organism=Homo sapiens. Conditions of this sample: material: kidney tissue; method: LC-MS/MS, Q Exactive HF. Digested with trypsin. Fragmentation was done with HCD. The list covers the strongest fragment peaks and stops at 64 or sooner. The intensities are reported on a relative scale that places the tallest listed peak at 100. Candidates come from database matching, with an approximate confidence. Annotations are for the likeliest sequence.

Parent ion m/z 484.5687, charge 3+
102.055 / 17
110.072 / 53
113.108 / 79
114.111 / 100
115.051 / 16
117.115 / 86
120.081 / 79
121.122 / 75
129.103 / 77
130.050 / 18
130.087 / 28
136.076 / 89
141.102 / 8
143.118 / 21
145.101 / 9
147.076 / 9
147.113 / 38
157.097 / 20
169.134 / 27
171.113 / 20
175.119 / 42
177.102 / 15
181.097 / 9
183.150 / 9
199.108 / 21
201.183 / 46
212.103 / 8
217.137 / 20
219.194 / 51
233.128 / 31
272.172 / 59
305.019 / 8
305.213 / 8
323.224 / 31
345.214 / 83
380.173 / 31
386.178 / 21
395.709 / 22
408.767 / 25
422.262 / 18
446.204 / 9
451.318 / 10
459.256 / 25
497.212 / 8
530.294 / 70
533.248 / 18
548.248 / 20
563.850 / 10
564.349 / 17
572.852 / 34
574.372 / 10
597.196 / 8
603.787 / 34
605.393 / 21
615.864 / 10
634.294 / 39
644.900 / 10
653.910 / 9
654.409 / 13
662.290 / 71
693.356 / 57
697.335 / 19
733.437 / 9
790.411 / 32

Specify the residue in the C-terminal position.
Lysine (K).

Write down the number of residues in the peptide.
Length: 13 residues.

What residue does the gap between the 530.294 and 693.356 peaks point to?
The interval measures 163.062 and matches tyrosine (Y), residue mass 163.063.

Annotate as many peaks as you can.
136.076 [imm Y] | 345.214 [y_3] | 120.081 [imm F] | 129.103 [y_1-H2O] | 662.290 [b_6] | 530.294 [y_5] | 693.356 [y_6] | 634.294 [a_6] | 147.113 [y_1] | 790.411 [y_7] | 380.173 [b_7²⁺] | 130.087 [y_1-NH3] | 459.256 [y_4] | 395.709 [y_7²⁺] | 386.178 [b_4] | 548.248 [int. N[Deamidated]RFE] | 533.248 [b_5] | 102.055 [imm E] | 115.051 [b_2] | 446.204 [int. PYAN]

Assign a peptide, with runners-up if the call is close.
1. GGN[Deamidated]RFEPYANPTK [secure, 99%]

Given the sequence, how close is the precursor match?
Error in ppm: +0.1 (calculated m/z 484.5686).

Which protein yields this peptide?
Heterogeneous nuclear ribonucleoprotein M (HNRNPM, P52272), residues 57 to 69.

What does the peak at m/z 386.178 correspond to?
m/z 386.178 corresponds to b_4, i.e. the first 4 residues (GGNR), charge 1+.